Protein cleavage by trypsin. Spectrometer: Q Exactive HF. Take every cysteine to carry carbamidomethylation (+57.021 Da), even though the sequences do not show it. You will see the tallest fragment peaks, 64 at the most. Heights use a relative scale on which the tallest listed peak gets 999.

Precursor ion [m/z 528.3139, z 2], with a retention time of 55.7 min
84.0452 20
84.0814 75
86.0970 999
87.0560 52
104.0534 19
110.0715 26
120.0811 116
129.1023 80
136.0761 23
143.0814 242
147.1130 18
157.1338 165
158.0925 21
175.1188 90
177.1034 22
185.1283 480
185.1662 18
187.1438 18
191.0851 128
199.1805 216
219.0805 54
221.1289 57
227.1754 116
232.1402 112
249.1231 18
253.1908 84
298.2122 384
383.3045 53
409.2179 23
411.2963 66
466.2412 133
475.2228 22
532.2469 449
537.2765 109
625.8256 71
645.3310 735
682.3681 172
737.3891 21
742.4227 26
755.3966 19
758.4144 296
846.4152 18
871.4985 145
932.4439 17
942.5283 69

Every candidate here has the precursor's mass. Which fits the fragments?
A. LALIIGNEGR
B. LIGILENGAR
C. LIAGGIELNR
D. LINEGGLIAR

A. How many b and y ions match? 11 for A, 3 for B, 5 for C and 3 for D.

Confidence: confident
Peak annotations: 84.0452 (imm(E-H2O)), 86.0970 (imm(L/I)), 87.0560 (imm(N)), 157.1338 (a2+), 158.0925 (y1-NH3+), 175.1188 (y1+), 185.1283 (b2+), 199.1805 (internal LI-CO), 227.1754 (internal LI), 232.1402 (y2+), 298.2122 (b3+), 383.3045 (a4+), 411.2963 (b4+), 475.2228 (y4+), 532.2469 (y5+), 645.3310 (y6+), 758.4144 (y7+), 871.4985 (y8+), 942.5283 (y9+)